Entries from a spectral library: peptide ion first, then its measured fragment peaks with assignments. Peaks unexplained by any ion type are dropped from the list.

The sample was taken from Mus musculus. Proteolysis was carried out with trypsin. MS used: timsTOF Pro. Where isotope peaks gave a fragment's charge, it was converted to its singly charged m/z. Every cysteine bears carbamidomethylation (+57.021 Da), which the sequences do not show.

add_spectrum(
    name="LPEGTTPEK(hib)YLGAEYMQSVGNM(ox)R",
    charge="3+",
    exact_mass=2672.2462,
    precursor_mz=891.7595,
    ions=[(429.223,14,"y4-CH4SO"),(493.220,51,"y4"),(552.215,23,"int EYMQ"),(592.282,30,"y5"),(679.315,81,"y6"),(713.366,20,"b13-H2O(2+)"),(777.896,20,"b14-H2O(2+)"),(807.376,49,"y7"),(807.387,34,"b8-H2O"),(825.396,15,"b8"),(868.428,67,"b15(2+)"),(1021.516,13,"b9-H2O"),(1039.528,83,"b9"),(1088.497,15,"y18(2+)"),(1101.484,64,"y9"),(1315.694,59,"b11"),(1358.585,18,"y12"),(1372.696,100,"b12"),(1443.739,45,"b13"),(1572.775,40,"b14"),(2074.961,15,"y17"),(2163.035,22,"b19-H2O")]
)
Match confidence: 90%

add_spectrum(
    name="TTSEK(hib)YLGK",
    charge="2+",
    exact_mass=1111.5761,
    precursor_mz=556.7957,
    ions=[(272.129,1,"b3-H2O"),(446.747,3,"y7-H2O(2+)"),(480.276,3,"y4"),(694.412,9,"y5"),(823.463,8,"y6"),(892.487,2,"y7-H2O"),(893.466,3,"y7-NH3"),(909.458,5,"b7"),(910.486,100,"y7"),(993.532,2,"y8-H2O"),(1011.546,7,"y8")]
)
Match confidence: 90%

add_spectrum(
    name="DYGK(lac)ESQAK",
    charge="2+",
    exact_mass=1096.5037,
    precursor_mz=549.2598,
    ions=[(218.149,2,"y2"),(251.100,1,"a2"),(279.098,2,"b2"),(336.121,1,"b3"),(433.243,2,"y4"),(491.743,5,"y8(2+)"),(536.237,2,"b4"),(562.282,14,"y5"),(647.273,1,"b5-H2O"),(665.272,4,"b5"),(762.403,6,"y6"),(801.419,3,"y7-H2O"),(819.421,34,"y7"),(933.388,1,"b8-H2O"),(1097.506,100,"prec")]
)
Match confidence: 90%

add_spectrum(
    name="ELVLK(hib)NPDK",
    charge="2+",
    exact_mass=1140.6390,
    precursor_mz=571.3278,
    ions=[(215.142,7,"a2"),(243.134,5,"b2"),(262.137,1,"y2"),(324.194,8,"b3-H2O"),(341.181,2,"y3-H2O"),(342.204,10,"b3"),(359.193,8,"y3"),(437.277,12,"b4-H2O"),(441.263,2,"y7-H2O(2+)"),(450.265,6,"y7(2+)"),(455.289,2,"b4"),(456.212,5,"y4-NH3"),(473.236,35,"y4"),(651.410,19,"b5-H2O"),(669.355,4,"y5-H2O"),(669.417,6,"b5"),(687.368,60,"y5"),(782.439,1,"y6-H2O"),(783.458,1,"b6"),(800.454,100,"y6"),(899.521,59,"y7"),(1141.650,46,"prec")]
)
Match confidence: 90%